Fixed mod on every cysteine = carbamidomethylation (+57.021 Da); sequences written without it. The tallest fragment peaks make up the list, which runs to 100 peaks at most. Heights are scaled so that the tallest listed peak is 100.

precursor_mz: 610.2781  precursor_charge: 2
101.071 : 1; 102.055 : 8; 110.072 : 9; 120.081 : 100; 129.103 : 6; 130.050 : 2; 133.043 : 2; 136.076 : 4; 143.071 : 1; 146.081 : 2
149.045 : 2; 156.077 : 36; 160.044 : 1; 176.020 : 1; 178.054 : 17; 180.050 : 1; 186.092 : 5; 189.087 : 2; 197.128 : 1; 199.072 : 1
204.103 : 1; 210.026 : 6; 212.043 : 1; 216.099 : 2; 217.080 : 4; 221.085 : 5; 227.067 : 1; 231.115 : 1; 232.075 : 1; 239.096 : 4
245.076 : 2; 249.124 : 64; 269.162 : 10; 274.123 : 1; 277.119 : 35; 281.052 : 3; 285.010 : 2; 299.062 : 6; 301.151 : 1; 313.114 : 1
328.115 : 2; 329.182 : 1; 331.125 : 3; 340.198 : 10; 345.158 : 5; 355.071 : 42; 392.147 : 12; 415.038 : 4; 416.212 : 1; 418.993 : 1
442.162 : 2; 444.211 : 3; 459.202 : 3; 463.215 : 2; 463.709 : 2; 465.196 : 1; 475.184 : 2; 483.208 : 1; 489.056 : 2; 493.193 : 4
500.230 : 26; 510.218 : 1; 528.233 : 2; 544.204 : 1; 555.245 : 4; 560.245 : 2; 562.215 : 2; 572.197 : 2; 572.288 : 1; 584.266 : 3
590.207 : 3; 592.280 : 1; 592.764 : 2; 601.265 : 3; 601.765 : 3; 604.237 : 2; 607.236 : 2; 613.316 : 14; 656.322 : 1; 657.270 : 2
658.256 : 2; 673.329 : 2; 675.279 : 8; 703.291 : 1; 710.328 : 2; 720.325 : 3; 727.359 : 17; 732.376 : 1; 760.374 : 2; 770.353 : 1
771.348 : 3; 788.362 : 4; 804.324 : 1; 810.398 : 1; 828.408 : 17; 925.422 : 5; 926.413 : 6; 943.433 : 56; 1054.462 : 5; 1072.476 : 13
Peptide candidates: {"FEDTNLCAIH": "99%"}
Molecular formula: C52H78N14O18S
Theoretical neutral mass: 1218.5339 Da
Cleavages seen: 9 of 9
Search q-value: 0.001
Measured neutral mass: 1218.542 Da
Assigned peaks:
imm E	102.055
imm H	110.072
imm F	120.081
imm C(cam)	133.043
y1+	156.077
internal DT-CO	189.087
internal DT-H2O	199.072
internal TN	216.099
internal DT	217.080
internal ED-H2O	227.067
internal CA	232.075
internal ED	245.076
a2+	249.124
y2+	269.162
internal LC	274.123
b2+	277.119
internal DTN-H2O	313.114
internal TNL	329.182
internal DTN	331.125
y3+	340.198
internal LCA	345.158
b3+	392.147
internal DTNL	444.211
internal NLCA	459.202
y8-H2O++	463.215
y8-NH3++	463.709
a4+	465.196
b4-H2O+	475.184
b4+	493.193
y4+	500.230
y9-NH3++	528.233
b5-NH3+	590.207
parent-H2O++	601.265
parent-NH3++	601.765
b5+	607.236
y5+	613.316
b6-NH3+	703.291
y6-NH3+	710.328
b6+	720.325
y6+	727.359
y7-H2O+	810.398
y7+	828.408
y8-H2O+	925.422
y8-NH3+	926.413
y8+	943.433
y9-H2O+	1054.462
y9+	1072.476

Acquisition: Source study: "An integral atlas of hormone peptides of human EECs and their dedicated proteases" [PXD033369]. Species sampled: Homo sapiens. Sample details: genotype: wild type. Digestion enzyme: none used. Instrument of acquisition: Orbitrap Exploris 480.